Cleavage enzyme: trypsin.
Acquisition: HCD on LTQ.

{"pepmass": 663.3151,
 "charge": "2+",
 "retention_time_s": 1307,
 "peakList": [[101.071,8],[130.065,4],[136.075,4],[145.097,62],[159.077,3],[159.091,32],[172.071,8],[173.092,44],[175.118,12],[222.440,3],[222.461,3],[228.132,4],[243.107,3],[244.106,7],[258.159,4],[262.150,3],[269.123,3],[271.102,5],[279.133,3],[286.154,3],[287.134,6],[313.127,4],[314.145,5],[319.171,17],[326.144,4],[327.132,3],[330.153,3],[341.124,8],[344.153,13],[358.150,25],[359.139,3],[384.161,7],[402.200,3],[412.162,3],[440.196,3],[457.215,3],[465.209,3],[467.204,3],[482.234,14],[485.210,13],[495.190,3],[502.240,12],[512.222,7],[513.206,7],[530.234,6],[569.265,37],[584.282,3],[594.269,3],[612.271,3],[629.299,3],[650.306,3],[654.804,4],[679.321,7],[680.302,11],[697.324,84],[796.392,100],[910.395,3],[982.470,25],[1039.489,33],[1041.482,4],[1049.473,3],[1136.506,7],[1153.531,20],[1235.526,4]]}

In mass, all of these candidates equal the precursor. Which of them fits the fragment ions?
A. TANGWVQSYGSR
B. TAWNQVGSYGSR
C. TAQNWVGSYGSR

A - TANGWVQSYGSR. Match counts for b and y ions: 15 for A, 7 for B and 7 for C.

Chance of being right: 99%
Identified fragments: y7 at 796.392, y6 at 697.324, a2 at 145.097, b2 at 173.092, y5 at 569.265, y9 at 1039.489, Imm-W at 159.091, y8 at 982.470, internal NGW at 358.150, y10 at 1153.531, y3 at 319.171, y4 at 482.234, b4 at 344.153, y1 at 175.118, a5 at 502.240, y6-NH3 at 680.302, internal NG at 172.071, Imm-Q at 101.071, b5-NH3 at 513.206, b5-H2O at 512.222, y10-NH3 at 1136.506, internal GW at 244.106, b3 at 287.134, b5 at 530.234, b4-H2O at 326.144, Imm-Y at 136.075, internal VQ at 228.132, internal WV-CO at 258.159, prec-NH3^2+ at 654.804, y2 at 262.150, b4-NH3 at 327.132, b3-H2O at 269.123, internal NGWV at 457.215, internal WV at 286.154, b6 at 629.299, b6-NH3 at 612.271, internal ANG at 243.107, y4-NH3 at 465.209